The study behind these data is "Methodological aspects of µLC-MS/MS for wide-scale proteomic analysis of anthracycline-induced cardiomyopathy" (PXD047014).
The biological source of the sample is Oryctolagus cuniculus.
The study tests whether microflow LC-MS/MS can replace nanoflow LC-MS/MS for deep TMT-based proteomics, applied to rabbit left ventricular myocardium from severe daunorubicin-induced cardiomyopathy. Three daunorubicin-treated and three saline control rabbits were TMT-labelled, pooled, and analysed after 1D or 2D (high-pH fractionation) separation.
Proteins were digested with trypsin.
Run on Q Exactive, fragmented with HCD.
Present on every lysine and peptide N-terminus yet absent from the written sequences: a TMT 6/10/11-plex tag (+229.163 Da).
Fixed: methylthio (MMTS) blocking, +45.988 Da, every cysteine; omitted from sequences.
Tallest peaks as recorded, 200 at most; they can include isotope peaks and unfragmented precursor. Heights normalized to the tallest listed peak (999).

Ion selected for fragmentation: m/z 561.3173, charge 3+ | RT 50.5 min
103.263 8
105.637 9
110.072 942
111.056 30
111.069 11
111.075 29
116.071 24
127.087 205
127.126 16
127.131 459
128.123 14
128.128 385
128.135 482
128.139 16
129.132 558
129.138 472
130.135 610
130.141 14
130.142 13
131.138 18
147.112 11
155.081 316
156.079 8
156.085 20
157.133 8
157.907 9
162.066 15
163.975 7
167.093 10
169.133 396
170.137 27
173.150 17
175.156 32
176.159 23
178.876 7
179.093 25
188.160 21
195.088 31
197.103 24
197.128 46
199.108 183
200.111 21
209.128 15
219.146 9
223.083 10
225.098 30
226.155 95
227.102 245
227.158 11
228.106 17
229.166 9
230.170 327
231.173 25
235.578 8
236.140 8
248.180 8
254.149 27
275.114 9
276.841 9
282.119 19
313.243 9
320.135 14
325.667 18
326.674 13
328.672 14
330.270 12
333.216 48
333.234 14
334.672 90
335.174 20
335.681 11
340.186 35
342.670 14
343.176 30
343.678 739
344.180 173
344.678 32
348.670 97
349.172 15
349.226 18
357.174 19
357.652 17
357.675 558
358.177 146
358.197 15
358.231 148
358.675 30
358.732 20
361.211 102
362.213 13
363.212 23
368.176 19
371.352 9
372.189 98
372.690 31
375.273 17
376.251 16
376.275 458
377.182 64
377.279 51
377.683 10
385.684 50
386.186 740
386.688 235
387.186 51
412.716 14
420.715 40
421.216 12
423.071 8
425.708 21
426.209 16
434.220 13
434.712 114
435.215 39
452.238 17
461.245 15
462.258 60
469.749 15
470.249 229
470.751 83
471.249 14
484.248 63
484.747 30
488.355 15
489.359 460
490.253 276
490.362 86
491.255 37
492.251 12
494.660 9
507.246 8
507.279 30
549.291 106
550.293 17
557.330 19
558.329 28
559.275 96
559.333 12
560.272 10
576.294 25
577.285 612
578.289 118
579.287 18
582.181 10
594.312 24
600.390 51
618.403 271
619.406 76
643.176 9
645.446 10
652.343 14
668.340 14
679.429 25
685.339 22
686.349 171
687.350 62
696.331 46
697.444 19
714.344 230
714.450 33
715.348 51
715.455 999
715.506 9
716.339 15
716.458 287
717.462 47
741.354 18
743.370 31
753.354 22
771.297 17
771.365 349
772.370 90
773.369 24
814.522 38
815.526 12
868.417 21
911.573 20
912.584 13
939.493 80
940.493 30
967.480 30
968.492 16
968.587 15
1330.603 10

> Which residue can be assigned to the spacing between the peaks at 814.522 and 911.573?
A residue mass of 97.053, that of proline (P), matches the observed gap of 97.051.

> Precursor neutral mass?
Neutral mass = 3 × (m/z − 1.00728) = 1680.930 Da.

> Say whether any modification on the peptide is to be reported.
None to report.

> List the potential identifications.
1) MESHGPVPEIK: very strong, 99%

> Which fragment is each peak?
ion	m/z
y4	715.455
imm. H	110.072
b5^2+	386.186
b3	577.285
reporter	130.135
b4^2+	357.675
reporter	129.132
reporter	128.135
reporter	129.138
y2	489.359
reporter	127.131
y1	376.275
internal-PV-CO	169.133
reporter	128.128
b5	771.365
tag ion	230.170
internal-GP	155.081
y4 iso1	716.458
b2	490.253
y3	618.403
internal-PE	227.102
b5^2+ iso1	386.688
b4	714.344
internal-GP-CO	127.087
internal-PE-CO	199.108
a4	686.349
y4^2+	358.231
b4^2+ iso1	358.177
b3 iso1	578.289
b6^2+	434.712
a3	549.291
b1	361.211
b4-H2O^2+	348.670
b3-H2O	559.275
b5 iso1	772.370
y2 iso1	490.362
a7	939.493
y3 iso1	619.406
b5-H2O^2+	377.182
b7^2+	484.248
a4 iso1	687.350
a2	462.258
b4 iso1	715.348
y3-H2O	600.390
y1 iso1	377.279
b5^2+ iso2	387.186
a1	333.216
y4 iso2	717.462
internal-PV	197.128
b4-H2O	696.331
b6^2+ iso1	435.215
y5	814.522
b2 iso1	491.255
internal-PEI	340.186
internal-HG	195.088
a5	743.370
internal-SH	225.098
b7^2+ iso1	484.747
a7 iso1	940.493
b7	967.480
imm. H iso1	111.075
internal-GPV	254.149
internal-PV-CO iso1	170.137
tag ion iso1	231.173
internal-SH-CO	197.103
b5 iso2	773.369
b5-H2O	753.354
b6-H2O^2+	425.708
b6	868.417
internal-PE-CO iso1	200.111
internal-GP iso1	156.085
y6	911.573
y4^2+ iso1	358.732
y4-H2O	697.444
internal-SHG	282.119
b3 iso2	579.287
reporter	131.138
y4-H2O^2+	349.226
internal-PE iso1	228.106
a3 iso1	550.293
b6-H2O^2+ iso1	426.209
reporter	128.139
b7 iso1	968.492
reporter	127.126
b4-H2O^2+ iso1	349.172
reporter	128.123
reporter	130.141
reporter	130.142
b1 iso1	362.213
y6 iso1	912.584
y5 iso1	815.526
b5-H2O^2+ iso1	377.683
internal-HG-CO	167.093

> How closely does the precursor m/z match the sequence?
The expected m/z is 561.3164, making the error +1.5 ppm.

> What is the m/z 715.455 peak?
That's y4 at m/z 715.455, in other words the last 4 residues (PEIK), charge 1+.